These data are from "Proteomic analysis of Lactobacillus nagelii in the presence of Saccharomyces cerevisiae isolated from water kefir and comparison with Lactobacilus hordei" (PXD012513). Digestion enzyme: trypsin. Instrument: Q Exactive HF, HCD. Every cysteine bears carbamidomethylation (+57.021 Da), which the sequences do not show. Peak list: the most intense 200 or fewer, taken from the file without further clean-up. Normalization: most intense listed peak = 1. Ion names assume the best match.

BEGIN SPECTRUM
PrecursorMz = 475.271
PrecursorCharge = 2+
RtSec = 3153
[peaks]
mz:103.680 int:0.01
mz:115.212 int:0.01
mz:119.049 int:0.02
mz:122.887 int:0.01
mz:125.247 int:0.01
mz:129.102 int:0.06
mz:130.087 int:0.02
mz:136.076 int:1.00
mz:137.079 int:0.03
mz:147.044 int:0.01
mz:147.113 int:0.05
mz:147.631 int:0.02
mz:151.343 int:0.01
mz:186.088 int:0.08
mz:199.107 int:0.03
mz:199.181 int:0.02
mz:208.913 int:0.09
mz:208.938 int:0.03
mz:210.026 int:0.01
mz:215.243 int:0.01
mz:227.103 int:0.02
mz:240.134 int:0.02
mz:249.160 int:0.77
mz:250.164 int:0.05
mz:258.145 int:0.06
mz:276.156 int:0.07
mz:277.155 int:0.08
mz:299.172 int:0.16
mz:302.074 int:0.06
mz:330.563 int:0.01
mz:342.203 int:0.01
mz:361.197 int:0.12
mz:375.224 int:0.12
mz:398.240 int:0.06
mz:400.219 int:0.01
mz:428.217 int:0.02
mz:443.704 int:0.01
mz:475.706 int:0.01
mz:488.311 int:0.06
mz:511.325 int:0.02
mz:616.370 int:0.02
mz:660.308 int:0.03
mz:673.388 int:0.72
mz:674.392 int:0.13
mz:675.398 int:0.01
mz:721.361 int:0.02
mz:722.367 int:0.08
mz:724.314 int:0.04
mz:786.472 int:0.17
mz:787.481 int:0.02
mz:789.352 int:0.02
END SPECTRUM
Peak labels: 147.113 y1, 276.156 y2, 375.224 y3, 488.311 y4, 616.370 y5, 673.388 y6, 786.472 y7, 277.155 b2, 129.102 y1-H2O, 130.087 y1-NH3, 258.145 y2-H2O, 249.160 a2, 186.088 internal-GQ, 299.172 internal-LGQ, 342.203 internal-IVE, 398.240 internal-GQIV, 136.076 imm(Y), 137.079 imm(Y) isotope, 250.164 a2 isotope, 674.392 y6 isotope, 675.398 y6 2nd isotope, 787.481 y7 isotope
Rank 1: YLGQIVEK
Assignment confidence: 99%
Runners-up: none found
Monoisotopic mass: 948.5280 Da
Cleavages seen: 7 of 7
Protein: Dipeptidase (BSQ49_04725, A0A3S6QNJ3)
Residues whose order the peaks leave open: none